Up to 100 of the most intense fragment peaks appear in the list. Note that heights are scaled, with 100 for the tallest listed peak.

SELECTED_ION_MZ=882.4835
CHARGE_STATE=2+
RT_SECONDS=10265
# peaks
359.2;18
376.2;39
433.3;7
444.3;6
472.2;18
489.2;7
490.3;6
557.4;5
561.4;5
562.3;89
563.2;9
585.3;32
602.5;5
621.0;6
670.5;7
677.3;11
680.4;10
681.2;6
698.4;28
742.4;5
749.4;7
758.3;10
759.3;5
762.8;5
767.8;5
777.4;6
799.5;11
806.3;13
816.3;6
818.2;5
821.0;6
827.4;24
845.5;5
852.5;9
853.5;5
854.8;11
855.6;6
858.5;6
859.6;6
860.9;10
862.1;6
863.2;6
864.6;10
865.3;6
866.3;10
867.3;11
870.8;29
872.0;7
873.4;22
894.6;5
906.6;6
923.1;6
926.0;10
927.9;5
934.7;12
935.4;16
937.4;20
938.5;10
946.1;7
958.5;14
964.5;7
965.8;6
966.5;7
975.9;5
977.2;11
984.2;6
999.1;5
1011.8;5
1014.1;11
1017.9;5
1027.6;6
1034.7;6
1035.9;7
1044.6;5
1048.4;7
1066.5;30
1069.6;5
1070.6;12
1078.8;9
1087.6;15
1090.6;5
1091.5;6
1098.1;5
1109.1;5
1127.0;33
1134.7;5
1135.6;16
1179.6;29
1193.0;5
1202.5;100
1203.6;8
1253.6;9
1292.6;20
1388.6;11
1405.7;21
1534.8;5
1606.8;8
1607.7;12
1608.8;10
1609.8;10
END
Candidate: (+229.16)-ELLIEMEDWK(+229.16) (prob. 99%)
Molecular formula: C75[13C]8H132N14[15N]2O23S; Theoretical neutral mass: 1762.9581 Da; Matched intensity: 54%; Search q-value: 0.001; Protein's organism: Homo sapiens; Precursor neutral mass: 1762.952 Da; Peptide ends: one end was not made by the enzyme; Residues the ladder does not order: none
Peaks accounted for:
y1: 376.2
y2: 562.3
y3: 677.3
y4: 806.3
y5: 937.4
y6: 1066.5
y7: 1179.6
y8: 1292.6
y9: 1405.7
b1: 359.2
b2: 472.2
b3: 585.3
b4: 698.4
b5: 827.4
b6: 958.5
b7: 1087.6
b8: 1202.5
b9: 1388.6
y6-H2O: 1048.4
b4-H2O: 680.4
b7-H2O: 1069.6
a2: 444.3
a3: 557.4
a4: 670.5
a5: 799.5
precursor-H2O^2: 873.4
y2 iso1: 563.2
b4-H2O iso1: 681.2
y5 iso1: 938.5
b8 iso1: 1203.6

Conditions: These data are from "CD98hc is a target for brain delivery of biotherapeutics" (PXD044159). Source organism: Homo sapiens. Protease used: trypsin. Instrument: Orbitrap Fusion; fragmentation: CID. Fragments were measured at unit resolution, so match them within 0.5 m/z.